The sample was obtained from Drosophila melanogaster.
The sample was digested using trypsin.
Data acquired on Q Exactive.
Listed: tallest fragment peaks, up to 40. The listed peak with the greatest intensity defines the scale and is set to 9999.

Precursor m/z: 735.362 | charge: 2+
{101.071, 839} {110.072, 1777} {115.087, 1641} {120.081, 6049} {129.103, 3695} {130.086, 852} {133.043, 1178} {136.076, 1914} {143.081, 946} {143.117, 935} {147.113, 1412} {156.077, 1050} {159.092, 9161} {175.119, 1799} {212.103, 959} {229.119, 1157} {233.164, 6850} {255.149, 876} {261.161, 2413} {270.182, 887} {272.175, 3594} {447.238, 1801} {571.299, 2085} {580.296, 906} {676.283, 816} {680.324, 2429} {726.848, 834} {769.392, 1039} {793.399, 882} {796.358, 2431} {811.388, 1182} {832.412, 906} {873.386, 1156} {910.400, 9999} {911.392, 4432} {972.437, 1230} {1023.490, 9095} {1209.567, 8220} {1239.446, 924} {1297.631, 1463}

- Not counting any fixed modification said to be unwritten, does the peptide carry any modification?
  No, none to report.

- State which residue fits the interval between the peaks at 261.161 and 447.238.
  For a gap of 186.077, the match is tryptophan (W), with residue mass 186.079.

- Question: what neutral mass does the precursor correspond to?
  It is 1468.709 Da, since (m/z − 1.00728) × 2 gives that value.

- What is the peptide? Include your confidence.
  FIWLNSEQYNR
ID confidence: 0.99

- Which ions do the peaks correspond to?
  101.071 = immonium Q, 120.081 = immonium F, 136.076 = immonium Y, 159.092 = immonium W, 175.119 = y1, 233.164 = a2, 261.161 = b2, 447.238 = b3, 726.848 = precursor-NH3^2, 796.358 = y6, 910.400 = y7, 1023.490 = y8, 1209.567 = y9

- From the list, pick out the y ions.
  y1, y6, y7, y8 and y9.